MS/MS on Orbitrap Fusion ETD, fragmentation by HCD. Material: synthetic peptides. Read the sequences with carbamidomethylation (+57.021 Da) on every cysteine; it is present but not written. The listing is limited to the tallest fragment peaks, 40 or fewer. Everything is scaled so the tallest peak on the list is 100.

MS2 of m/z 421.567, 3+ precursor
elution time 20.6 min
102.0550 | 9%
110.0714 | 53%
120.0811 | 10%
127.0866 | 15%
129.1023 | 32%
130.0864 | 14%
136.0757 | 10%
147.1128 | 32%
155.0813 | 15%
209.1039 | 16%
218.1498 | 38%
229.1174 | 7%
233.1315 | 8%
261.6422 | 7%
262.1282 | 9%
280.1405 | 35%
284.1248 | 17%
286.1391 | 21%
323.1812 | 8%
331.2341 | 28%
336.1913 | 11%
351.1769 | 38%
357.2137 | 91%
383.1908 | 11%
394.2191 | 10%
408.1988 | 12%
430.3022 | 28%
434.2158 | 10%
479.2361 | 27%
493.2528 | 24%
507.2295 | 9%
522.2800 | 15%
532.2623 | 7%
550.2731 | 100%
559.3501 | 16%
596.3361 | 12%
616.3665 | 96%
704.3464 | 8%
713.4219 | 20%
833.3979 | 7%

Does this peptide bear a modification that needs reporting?
No, none to report.

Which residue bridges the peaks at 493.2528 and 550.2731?
The distance between the peaks is 57.0203, which fits the residue mass of glycine (G), 57.0215.

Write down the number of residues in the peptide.
Peptide length = 14 residues.

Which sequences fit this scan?
  AAHAAAGPGEVLAK (99%)

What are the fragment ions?
imm(E)	102.06
imm(H)	110.07
int GP-CO	127.09
y1-H2O	129.10
y1-NH3	130.09
y1	147.11
int GP	155.08
int AH	209.10
y2	218.15
int EV	229.12
b3-H2O	262.13
b3	280.14
int PGE	284.12
int GEV	286.14
a4	323.18
y3	331.23
b4	351.18
y7 2+	357.21
int PGEV	383.19
y4	430.30
b6	493.25
a7	522.28
b7-H2O	532.26
b7	550.27
y5	559.35
y6	616.37
b9	704.35
y7	713.42
b10	833.40

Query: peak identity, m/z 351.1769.
m/z 351.1769 corresponds to b4, i.e. the first 4 residues (AAHA), charge 1+.

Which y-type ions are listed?
y1, y2, y3, y4, y5, y6 and y7.